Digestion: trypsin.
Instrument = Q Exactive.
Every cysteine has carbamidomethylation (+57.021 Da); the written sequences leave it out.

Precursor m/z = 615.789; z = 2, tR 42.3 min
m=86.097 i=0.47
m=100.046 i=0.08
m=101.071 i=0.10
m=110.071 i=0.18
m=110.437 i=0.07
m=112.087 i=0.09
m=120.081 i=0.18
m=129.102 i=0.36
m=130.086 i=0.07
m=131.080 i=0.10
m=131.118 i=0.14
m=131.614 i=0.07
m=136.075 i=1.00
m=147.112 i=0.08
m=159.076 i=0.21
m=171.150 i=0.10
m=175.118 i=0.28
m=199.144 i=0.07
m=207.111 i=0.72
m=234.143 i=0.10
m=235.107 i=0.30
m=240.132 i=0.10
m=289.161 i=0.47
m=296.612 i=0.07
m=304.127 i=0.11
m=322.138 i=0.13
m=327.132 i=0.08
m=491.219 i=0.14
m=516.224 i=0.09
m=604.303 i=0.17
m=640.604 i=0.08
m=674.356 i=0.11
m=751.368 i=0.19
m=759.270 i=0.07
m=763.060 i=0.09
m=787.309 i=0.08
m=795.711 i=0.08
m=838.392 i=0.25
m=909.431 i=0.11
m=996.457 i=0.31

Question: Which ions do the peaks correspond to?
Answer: Imm-L/I 86.097, Imm-R-NH3 112.087, Imm-F 120.081, int(AS-CO) 131.080, Imm-Y 136.075, int(AS) 159.076, y_1 175.118, a_2 207.111, b_2 235.107, y_2 289.161, b_3-H2O 304.127, b_3 322.138, y_4 491.219, y_5 604.303, y_6 751.368, y_7 838.392, y_8 909.431, y_9 996.457

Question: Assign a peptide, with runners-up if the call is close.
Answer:
  YASASFLSDNR: 99%